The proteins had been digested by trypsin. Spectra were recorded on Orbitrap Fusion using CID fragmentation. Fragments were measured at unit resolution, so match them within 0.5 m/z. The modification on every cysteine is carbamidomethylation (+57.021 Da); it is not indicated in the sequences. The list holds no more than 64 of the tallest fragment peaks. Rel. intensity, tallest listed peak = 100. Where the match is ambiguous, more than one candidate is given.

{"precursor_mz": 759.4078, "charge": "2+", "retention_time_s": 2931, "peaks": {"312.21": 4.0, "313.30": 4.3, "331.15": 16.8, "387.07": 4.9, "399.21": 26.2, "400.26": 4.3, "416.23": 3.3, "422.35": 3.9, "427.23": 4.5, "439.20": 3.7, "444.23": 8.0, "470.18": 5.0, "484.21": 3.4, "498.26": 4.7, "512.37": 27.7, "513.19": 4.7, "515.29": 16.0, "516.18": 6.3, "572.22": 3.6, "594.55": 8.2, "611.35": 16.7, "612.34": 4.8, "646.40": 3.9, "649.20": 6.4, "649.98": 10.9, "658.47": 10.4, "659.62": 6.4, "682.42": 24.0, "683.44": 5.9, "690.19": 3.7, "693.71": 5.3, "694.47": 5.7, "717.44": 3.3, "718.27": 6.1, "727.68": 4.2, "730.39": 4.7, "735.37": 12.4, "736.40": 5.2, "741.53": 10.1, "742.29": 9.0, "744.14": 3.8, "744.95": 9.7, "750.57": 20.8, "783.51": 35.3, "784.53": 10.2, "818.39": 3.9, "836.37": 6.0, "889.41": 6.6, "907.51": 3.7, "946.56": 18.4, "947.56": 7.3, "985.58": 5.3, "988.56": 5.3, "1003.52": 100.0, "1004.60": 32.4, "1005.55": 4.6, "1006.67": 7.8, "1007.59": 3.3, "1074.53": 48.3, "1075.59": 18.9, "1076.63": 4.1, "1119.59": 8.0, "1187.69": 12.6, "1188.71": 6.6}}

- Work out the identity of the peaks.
  312.21  y2
313.30  b3-18
331.15  b3
399.21  y3
400.26  y3 13C
416.23  a4
427.23  b4-17
444.23  b4
498.26  b5-17
512.37  y4
513.19  y4 13C
515.29  b5
516.18  b5 13C
572.22  b6
594.55  y11^2+
611.35  y5
612.34  y5 13C
658.47  y12^2+
682.42  y6
683.44  y6 13C
717.44  b7-18
718.27  b7-17
735.37  b7
736.40  b7 13C
750.57  precursor-18^2+
783.51  y7
784.53  y7 13C
818.39  b8-18
836.37  b8
889.41  b9-18
907.51  b9
946.56  y8
947.56  y8 13C
985.58  y9-18
988.56  b10-18
1003.52  y9
1004.60  y9 13C
1006.67  b10
1007.59  b10 13C
1074.53  y10
1075.59  y10 13C
1119.59  b11
1187.69  y11

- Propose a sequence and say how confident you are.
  {"MAQLAGYTAVISHR": "99%"}

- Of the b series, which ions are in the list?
  b3, b4, b5, b6, b7, b8, b9, b10 and b11.

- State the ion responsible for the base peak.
  Ion y9 is the peak at m/z 1003.52: the last 9 residues (GYTAVISHR), charge 1+.

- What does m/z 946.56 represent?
  The signal at m/z 946.56 corresponds to y8, namely the last 8 residues (YTAVISHR), charge 1+.